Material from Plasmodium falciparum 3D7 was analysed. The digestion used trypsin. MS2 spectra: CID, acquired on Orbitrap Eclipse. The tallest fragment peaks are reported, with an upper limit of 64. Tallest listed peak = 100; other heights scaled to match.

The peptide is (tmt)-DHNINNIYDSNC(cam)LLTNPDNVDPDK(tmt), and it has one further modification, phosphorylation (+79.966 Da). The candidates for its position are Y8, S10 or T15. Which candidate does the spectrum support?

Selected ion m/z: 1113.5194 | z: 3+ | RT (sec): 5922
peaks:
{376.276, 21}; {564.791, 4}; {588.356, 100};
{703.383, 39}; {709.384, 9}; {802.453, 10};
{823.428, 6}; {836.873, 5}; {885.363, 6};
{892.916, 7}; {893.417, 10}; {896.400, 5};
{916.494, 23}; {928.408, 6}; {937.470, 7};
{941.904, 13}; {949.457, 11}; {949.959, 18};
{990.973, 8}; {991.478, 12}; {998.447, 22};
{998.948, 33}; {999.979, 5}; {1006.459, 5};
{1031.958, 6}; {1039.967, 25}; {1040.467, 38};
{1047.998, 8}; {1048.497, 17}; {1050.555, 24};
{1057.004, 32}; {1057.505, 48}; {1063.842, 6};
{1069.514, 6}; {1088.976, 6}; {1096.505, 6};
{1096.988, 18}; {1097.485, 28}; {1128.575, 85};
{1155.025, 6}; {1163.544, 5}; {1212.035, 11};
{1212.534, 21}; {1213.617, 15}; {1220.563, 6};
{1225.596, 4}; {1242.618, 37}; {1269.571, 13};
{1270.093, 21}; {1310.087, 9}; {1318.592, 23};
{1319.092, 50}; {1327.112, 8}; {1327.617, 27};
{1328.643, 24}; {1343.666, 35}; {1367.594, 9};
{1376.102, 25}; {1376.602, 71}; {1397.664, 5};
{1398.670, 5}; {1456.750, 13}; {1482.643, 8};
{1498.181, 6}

The evidence from b8 at 1213.617 and b9 at 1328.643 fits S10 and not Y8. With the modification on S10 there is a fit to b13(2+) at 941.904, b14(2+) at 998.447 and y10 at 1343.666; with it on T15 there is not. The position is S10, as in (tmt)-DHNINNIYDS(ph)NC(cam)LLTNPDNVDPDK(tmt).

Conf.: very strong, 99%
Fragment assignments:
376.276 → y1
564.791 → y8(2+)
588.356 → y3
703.383 → y4
709.384 → b4
802.453 → y5
823.428 → b5
885.363 → b12(2+)
892.916 → b13-98(2+)
893.417 → b13-98(2+) 13C
916.494 → y6
937.470 → b6
941.904 → b13(2+)
949.457 → b14-98(2+)
949.959 → b14-98(2+) 13C
998.447 → b14(2+)
998.948 → b14(2+) 13C
999.979 → b15-98(2+)
1039.967 → b15-18(2+)
1040.467 → b15-17(2+)
1050.555 → b7
1057.004 → b16-98(2+)
1057.505 → b16-98(2+) 13C
1096.988 → b16-18(2+)
1097.485 → b16-17(2+)
1128.575 → y8
1212.035 → b18(2+)
1212.534 → b18(2+) 13C
1213.617 → b8
1225.596 → y9-17
1242.618 → y9
1318.592 → b20(2+)
1319.092 → b20(2+) 13C
1327.112 → b21-98(2+)
1328.643 → b9
1343.666 → y10
1367.594 → b21-17(2+)
1376.102 → b21(2+)
1376.602 → b21(2+) 13C
1397.664 → b10-98
1398.670 → b10-98 13C
1456.750 → y11